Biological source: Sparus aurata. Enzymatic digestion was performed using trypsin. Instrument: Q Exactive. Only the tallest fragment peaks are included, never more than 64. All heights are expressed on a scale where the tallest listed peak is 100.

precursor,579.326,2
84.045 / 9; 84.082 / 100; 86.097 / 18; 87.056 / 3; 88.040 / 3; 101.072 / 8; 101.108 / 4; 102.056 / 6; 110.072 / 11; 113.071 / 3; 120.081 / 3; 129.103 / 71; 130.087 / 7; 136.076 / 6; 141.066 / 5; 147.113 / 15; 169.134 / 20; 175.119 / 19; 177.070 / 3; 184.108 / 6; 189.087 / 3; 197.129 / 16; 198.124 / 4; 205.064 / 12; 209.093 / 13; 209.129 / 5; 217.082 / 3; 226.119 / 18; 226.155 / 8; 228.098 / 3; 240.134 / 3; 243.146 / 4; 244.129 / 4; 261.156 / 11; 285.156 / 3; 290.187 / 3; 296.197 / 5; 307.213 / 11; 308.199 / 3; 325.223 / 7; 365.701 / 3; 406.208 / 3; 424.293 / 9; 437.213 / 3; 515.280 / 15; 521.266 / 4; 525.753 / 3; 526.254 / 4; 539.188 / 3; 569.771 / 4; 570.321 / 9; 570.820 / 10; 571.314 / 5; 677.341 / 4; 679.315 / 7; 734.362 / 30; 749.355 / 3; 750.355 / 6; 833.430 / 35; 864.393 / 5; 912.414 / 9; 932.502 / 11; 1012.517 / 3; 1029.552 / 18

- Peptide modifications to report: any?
  Yes, it carries carbamidomethylation on C7.

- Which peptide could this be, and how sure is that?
  KPVVGQC(cam)TIR - 0.99

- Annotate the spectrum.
  immonium K-NH3	84.08
y7+	833.43
y6+	734.36
y1+	175.12
immonium L/I	86.10
y9+	1029.55
y9++	515.28
b3-H2O+	307.21
y8+	932.50
precursor-NH3++	570.82
immonium Q-NH3	84.05
precursor-H2O++	570.32
b4+	424.29
immonium Q	101.07
b2+	226.16
b3+	325.22
int. PVV	296.20
b2-NH3+	209.13
a1+	101.11
y5+	677.34
b3-NH3+	308.20
y9-NH3+	1012.52
int. VGQ	285.16

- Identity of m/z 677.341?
  m/z 677.341 is identified as y5+, representing the last 5 residues (QCTIR), charge 1+.

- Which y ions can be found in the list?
  y1, y5, y6, y7, y8 and y9.

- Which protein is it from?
  Dysferlin, limb girdle muscular dystrophy 2B (autosomal recessive) (DYSF, A0A671V9F6), residues 1431 to 1440.